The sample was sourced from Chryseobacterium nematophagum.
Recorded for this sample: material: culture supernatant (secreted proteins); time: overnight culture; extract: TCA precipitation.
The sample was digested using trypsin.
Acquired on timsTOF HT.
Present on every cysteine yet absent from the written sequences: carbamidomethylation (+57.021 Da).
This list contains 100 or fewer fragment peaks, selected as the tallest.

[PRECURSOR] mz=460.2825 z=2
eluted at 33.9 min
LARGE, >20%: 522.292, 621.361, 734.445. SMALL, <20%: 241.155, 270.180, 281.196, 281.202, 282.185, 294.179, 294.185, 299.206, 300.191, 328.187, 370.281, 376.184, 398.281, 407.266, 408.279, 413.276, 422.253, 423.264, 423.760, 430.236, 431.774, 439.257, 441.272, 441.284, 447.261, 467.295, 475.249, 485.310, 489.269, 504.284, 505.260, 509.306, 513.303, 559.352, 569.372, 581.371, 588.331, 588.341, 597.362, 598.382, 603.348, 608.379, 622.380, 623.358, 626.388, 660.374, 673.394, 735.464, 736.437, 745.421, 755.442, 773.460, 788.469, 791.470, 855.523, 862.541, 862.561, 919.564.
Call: GKIVLDFK
Estimated probability: 65%
Next best: GKIVDLFK (30%)
Two adjacent residues could be the other way round.
Ion assignments (top candidate): 294.179: y(2), 522.292: y(4), 621.361: y(5), 734.445: y(6), 862.541: y(7), 431.774: y(7)++, 299.206: b(3), 398.281: b(4), 626.388: b(6), 773.460: b(7), 504.284: y(4)-H2O, 603.348: y(5)-H2O, 423.264: y(7)-NH3++, 281.196: b(3)-H2O, 282.185: b(3)-NH3, 608.379: b(6)-H2O, 755.442: b(7)-H2O, 370.281: a(4), 919.564: prec, 328.187: internal-VLD, 376.184: internal-LDF, 441.272: internal-IVLD